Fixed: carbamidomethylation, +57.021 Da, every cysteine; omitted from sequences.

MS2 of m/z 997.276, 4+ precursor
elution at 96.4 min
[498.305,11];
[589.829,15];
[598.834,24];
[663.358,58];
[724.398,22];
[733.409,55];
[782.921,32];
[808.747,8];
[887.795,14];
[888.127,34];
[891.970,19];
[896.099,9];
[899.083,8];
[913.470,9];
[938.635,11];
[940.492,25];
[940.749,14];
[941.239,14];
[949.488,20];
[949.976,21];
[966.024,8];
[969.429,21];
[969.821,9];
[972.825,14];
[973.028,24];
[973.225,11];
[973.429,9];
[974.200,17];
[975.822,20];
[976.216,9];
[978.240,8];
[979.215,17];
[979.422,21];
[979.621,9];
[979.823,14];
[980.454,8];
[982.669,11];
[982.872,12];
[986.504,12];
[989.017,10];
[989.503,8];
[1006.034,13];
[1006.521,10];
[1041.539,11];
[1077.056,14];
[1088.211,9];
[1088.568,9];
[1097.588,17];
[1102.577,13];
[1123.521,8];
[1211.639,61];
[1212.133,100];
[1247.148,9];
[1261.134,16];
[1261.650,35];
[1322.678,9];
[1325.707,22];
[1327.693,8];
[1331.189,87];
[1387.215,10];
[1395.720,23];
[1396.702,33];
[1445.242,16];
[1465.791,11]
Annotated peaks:
1465.791: y14
733.409: y14++
891.970: y17++
949.488: y18++
1006.034: y19++
1041.539: y20++
1077.056: y21++
1211.639: y24++
1247.148: y25++
1331.189: y27++
887.795: y27+++
1395.720: y28++
1445.242: y29++
1006.521: y30+++
498.305: b4
724.398: b6
1097.588: b10
598.834: b11++
1325.707: b12
663.358: b12++
782.921: b15++
1102.577: b22++
1261.134: b25++
940.492: y18-H2O++
1322.678: y27-NH3++
1387.215: y28-NH3++
589.829: b11-H2O++
888.127: y27+++ 13C
1212.133: y24++ 13C
Possible sequences: {"IDRLPETSGKVEPAAPTAAALDTTDTPGTPAATELVRPR": "90%"}
Monoisotopic mass: 3985.0756 Da | Explained intensity: 62% | Bond coverage: 14 of 38 | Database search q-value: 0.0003 | From protein: Spectrin beta chain (Sptbn4, E9PX29) | Residues: 2188-2226 | Neutral mass: 3985.075 Da

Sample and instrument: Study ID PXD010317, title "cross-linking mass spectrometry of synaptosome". Taxon: Mus musculus. Sample details: run type: fraction series; strain: C57BL/6; material: hippocampus; extract: synaptosome fraction; treatment: DSSO cross-linking; fraction: SCX fraction 19. Protease: trypsin. Acquisition details: instrument LTQ Orbitrap Elite, fragmentation CID.